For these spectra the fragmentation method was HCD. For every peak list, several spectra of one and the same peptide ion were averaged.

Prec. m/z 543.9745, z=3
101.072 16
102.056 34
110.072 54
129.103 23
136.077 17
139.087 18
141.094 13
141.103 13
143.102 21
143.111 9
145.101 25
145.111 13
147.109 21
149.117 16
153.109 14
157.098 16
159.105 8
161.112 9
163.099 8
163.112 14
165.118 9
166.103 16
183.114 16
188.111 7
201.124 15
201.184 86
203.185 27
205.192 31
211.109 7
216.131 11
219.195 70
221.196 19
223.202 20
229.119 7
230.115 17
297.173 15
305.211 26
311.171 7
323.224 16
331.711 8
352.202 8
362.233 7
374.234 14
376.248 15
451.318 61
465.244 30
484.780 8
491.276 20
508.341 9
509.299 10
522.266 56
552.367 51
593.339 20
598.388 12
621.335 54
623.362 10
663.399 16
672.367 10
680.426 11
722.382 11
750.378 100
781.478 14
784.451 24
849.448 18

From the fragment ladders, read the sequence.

Neutral mass 1628.902 Da (precursor m/z 543.9745, 3+).

y ladder as read from the C-terminus, with water plus a proton (19.018) as the base:
y1 451.318: +432.300 = K(+304.21)
y2 552.367: +101.049 = T
y3 680.426: +128.059 = Q
y4 781.478: +101.052 = T
Spacing between the final y ion and MH+: 848.43 = unidentified residues

Reading the b ions from the N-terminus, with a proton (1.007) as the start:
b ion 465.244: +464.237 = a gap, perhaps C + G, after taking off the terminal +304.21
b ion 522.266: +57.022 = G
b ion 621.335: +99.069 = V
b ion 750.378: +129.043 = E
b ion 849.448: +99.070 = V

That gives (464.237 Da)GVEVTQTK(+304.21); these steps do not settle the rest.

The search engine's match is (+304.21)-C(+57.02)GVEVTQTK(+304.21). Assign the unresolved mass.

(+304.21)-C(+57.02) weighs 464.236, for the gap of 464.237.
Total: 1628.902 Da calculated, 1628.902 Da from the precursor.

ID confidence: 99%
Identified fragments:
451.318,y(1)
552.367,y(2)
680.426,y(3)
781.478,y(4)
465.244,b(1)
522.266,b(2)
621.335,b(3)
750.378,b(4)
849.448,b(5)
663.399,y(3)-NH3
331.711,y(3)-H2O²⁺
593.339,a(3)
722.382,a(4)
101.072,imm(Q)
102.056,imm(E)
305.211,whole tag